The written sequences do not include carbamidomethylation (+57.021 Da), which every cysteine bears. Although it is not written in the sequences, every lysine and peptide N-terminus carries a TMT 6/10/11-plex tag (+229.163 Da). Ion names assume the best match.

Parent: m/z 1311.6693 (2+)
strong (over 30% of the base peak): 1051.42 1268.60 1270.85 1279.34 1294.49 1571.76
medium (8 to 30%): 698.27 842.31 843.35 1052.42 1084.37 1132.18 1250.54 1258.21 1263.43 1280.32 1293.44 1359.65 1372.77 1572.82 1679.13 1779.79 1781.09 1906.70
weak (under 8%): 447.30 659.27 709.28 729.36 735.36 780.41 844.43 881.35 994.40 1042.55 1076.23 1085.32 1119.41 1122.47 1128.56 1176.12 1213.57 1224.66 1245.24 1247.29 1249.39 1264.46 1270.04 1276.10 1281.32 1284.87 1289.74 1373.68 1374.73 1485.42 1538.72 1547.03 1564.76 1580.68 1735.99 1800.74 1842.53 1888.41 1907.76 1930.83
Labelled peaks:
- 447.30: y2
- 709.28: y4
- 780.41: y5
- 1042.55: y7
- 1359.65: y10
- 1571.76: y12
- 1800.74: y15
- 735.36: b5
- 1051.42: b9
- 1263.43: b11
- 1580.68: b14
- 1052.42: b9 iso1
- 1264.46: b11 iso1
- 1572.82: y12 iso1
Proposed peptide: SISFASGGDPDTTDYVAYVAK
Match confidence: 90%
Lower-ranked matches: none
Elemental formula: C112[13C]8H182N24[15N]2O39
Theoretical neutral mass: 2621.3267 Da
Error: -1.0 ppm
Explained intensity: 24%
Bonds covered: 8 of 20
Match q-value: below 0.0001
Precursor neutral mass: 2621.324 Da
Residues the ladder does not order: S1-A5, G7-D9, P10-D11, T12-D14, Y15-V16, Y18-V19, A20-K21

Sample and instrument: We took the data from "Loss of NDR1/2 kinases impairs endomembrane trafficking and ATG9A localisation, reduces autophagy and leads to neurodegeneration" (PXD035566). Organism(s): Mus musculus. Conditions of this sample: strain: C57BL/6J background; material: hippocampus; time: postnatal day 20; extract: total proteome (phospho-enrichment flow-through), high-pH reversed-phase fraction; tmt mix: 5 control and 5 Ndr1/2 double knockout hippocampi; fraction: high-pH fraction 4. The digest was prepared with trypsin. Mass spectrometer Orbitrap Eclipse, fragmentation CID. Fragments were measured at unit resolution, so match them within 0.5 m/z.